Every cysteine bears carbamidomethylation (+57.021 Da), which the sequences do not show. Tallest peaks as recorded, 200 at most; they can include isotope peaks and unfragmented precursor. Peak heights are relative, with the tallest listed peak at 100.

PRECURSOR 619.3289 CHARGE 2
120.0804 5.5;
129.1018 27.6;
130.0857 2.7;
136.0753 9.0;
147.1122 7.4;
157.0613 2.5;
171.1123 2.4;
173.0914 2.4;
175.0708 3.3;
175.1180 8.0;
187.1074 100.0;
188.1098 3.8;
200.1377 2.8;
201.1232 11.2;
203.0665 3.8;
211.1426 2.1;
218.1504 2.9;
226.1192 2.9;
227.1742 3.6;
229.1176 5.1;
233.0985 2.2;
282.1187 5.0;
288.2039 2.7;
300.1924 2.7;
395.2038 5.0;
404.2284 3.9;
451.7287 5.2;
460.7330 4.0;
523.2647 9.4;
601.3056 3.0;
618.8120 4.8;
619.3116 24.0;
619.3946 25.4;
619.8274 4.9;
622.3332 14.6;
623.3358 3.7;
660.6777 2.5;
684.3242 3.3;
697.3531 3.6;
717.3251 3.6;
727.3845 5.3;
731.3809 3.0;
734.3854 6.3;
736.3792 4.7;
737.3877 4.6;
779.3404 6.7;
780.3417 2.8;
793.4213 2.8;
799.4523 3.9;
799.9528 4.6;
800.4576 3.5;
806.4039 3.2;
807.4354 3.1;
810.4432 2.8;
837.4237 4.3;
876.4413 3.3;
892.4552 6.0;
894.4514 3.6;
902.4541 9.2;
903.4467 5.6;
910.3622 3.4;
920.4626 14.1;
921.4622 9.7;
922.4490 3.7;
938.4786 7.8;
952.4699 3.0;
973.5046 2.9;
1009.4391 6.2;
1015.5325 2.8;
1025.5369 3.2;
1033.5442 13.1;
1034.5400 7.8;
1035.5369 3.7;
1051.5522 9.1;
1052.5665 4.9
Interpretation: SGHLQVNTTLPA
Conf.: 0.99
Could also be: none in contention
PTMs: none | Molecular formula: C53H88N16O18 | Calculated monoisotopic mass: 1236.6463 Da | Intensity explained: 43% | Cleavages seen: 8 of 11 | Neutral mass: 1236.643 Da
Assigned peaks: {"187.1074": "y2", "300.1924": "y3", "282.1187": "b3", "395.2038": "b4", "523.2647": "b5", "622.3332": "b6", "736.3792": "b7", "837.4237": "b8", "938.4786": "b9", "1051.5522": "b10", "920.4626": "b9-H2O", "460.7330": "b9-H2O(2+)", "1033.5442": "b10-H2O", "211.1426": "LP internal", "188.1098": "y2 iso1", "623.3358": "b6 iso1", "921.4622": "b9-H2O iso1", "1034.5400": "b10-H2O iso1", "1035.5369": "b10-H2O iso2"}

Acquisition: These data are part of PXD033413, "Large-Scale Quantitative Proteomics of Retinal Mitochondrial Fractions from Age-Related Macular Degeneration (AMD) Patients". Organism(s): Homo sapiens. Sample conditions: material: retinal pigment epithelium, organelle-enriched fraction; clinical group: early AMD (Minnesota Grading System stage 2). The protease used was trypsin. For these measurements the instrument was Orbitrap Fusion Lumos.